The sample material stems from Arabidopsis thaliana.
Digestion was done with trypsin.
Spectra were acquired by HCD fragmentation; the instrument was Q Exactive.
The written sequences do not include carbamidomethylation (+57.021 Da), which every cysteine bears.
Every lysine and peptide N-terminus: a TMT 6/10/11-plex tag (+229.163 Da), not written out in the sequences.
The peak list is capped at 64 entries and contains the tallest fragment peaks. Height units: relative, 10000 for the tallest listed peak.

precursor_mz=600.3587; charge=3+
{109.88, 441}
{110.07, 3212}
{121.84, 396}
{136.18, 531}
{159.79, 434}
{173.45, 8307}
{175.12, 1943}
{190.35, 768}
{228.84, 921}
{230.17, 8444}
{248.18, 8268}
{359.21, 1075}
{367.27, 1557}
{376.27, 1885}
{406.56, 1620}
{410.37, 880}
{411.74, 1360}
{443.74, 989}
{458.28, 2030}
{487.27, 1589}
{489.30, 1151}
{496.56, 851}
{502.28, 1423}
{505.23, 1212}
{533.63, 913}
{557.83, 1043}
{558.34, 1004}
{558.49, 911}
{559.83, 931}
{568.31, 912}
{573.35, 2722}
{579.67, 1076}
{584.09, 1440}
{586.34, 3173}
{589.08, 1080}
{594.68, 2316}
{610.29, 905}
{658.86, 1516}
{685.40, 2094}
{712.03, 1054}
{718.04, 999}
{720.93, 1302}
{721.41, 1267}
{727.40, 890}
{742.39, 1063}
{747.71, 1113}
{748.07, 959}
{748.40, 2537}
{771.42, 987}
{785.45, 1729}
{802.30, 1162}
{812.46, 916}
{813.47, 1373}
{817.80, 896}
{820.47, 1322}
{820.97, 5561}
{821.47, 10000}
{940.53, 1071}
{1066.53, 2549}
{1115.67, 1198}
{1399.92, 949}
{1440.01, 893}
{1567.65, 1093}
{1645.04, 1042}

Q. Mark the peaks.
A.
intact tag: 230.17
H immonium: 110.07
b3: 586.34
b7: 1066.53
precursor-NH3 3+: 594.68
b4: 685.40
y1: 376.27
b2: 487.27
y2 2+: 367.27
b5 2+: 411.74
y8 2+: 720.93
y4 2+: 489.30
b1: 359.21
y5 2+: 557.83
a3: 558.34

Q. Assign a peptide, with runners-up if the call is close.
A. EQVVHEDKK (99%)

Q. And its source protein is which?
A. PWWP domain-containing protein 2 (PDP2, Q9SF36), residues 669 to 677; it is shared, with other genes numbering 1.

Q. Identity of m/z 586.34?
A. You are looking at b3 at m/z 586.34, which corresponds to the first 3 residues (EQV), charge 1+.

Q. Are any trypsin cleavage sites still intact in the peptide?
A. The number of missed sites is 1: after K8.